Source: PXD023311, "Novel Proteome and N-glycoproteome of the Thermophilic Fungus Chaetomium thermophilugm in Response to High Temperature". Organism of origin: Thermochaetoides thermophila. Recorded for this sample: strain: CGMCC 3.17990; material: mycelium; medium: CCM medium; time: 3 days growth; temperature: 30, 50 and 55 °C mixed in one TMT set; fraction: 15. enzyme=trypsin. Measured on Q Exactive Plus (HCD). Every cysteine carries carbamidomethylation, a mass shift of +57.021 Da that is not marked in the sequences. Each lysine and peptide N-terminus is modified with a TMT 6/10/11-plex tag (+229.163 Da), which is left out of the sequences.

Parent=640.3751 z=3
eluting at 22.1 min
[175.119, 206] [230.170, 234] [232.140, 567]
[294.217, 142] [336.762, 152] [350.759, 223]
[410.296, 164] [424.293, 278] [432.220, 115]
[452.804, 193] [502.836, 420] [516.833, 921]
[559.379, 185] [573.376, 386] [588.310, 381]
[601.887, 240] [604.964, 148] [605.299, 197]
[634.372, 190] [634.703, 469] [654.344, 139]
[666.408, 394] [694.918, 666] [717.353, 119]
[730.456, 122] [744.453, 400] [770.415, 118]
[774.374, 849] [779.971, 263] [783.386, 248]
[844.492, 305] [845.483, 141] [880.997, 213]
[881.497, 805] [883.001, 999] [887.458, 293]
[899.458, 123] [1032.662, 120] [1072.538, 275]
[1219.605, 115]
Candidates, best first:
* KLFGQIGEGVAEGR: almost certain
Formula: C80[13C]8H145N21[15N]2O24 | Mass error: -0.4 ppm | Intensity explained: 67% | Backbone bonds with an ion: 13 of 13 | Source protein: L-glutamate gamma-semialdehyde dehydrogenase (CTHT_0060010, G0SEX2) | Residues: 277-290 | Organism: Chaetomium thermophilum | Observed mass: 1918.103 Da | Residues whose order the peaks leave open: none
Explained peaks: 175.119 is y1; 232.140 is y2; 432.220 is y4; 588.310 is y6; 717.353 is y7; 774.374 is y8; 887.458 is y9; 1072.538 is y11; 1219.605 is y12; 294.217 is b1²⁺; 350.759 is b2²⁺; 424.293 is b3²⁺; 452.804 is b4²⁺; 1032.662 is b5; 516.833 is b5²⁺; 573.376 is b6²⁺; 601.887 is b7²⁺; 666.408 is b8²⁺; 694.918 is b9²⁺; 744.453 is b10²⁺; 779.971 is b11²⁺; 844.492 is b12²⁺; 634.372 is parent-H2O³⁺; 634.703 is parent-NH3³⁺; 230.170 is cleaved tag